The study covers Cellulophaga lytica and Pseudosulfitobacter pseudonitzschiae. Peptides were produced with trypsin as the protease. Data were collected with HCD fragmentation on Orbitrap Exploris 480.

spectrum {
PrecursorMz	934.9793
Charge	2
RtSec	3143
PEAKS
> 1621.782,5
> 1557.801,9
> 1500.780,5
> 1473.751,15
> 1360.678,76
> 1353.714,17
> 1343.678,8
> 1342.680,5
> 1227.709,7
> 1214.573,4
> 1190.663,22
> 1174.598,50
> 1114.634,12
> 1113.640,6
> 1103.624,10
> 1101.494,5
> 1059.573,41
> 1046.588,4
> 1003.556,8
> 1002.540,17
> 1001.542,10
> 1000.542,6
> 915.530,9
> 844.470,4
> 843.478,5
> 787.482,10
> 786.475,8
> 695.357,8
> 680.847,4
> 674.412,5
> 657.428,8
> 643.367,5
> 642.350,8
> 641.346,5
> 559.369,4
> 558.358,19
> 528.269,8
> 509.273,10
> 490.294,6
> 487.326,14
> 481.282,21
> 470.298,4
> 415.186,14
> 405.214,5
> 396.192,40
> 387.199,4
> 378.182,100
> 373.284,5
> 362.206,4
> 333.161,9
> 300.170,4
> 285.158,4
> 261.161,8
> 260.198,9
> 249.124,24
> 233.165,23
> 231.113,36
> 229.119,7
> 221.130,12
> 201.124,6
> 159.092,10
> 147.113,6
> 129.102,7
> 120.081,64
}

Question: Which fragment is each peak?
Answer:
immonium F: 120.08
y1-H2O: 129.10
y1: 147.11
immonium W: 159.09
int(EV-CO): 201.12
a2: 221.13
int(EV): 229.12
b2-H2O: 231.11
int(FI-CO): 233.17
b2: 249.12
y2: 260.20
int(FI): 261.16
int(VAN): 285.16
int(IW): 300.17
int(TFI): 362.21
y3: 373.28
b3-H2O: 378.18
b3: 396.19
y4-NH3: 470.30
a4: 481.28
y4: 487.33
b4: 509.27
y5: 558.36
y6: 657.43
y12++: 680.85
b5: 695.36
y7: 786.48
y8: 915.53
y9: 1002.54
y10: 1059.57
y11: 1174.60
y12-H2O: 1342.68
y12-H2O isotope: 1343.68
y12: 1360.68
y13: 1473.75

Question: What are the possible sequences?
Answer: FTFIWDGSEEVANLLK 99%

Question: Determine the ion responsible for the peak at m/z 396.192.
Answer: The ion b3 accounts for m/z 396.192: the first 3 residues (FTF), charge 1+.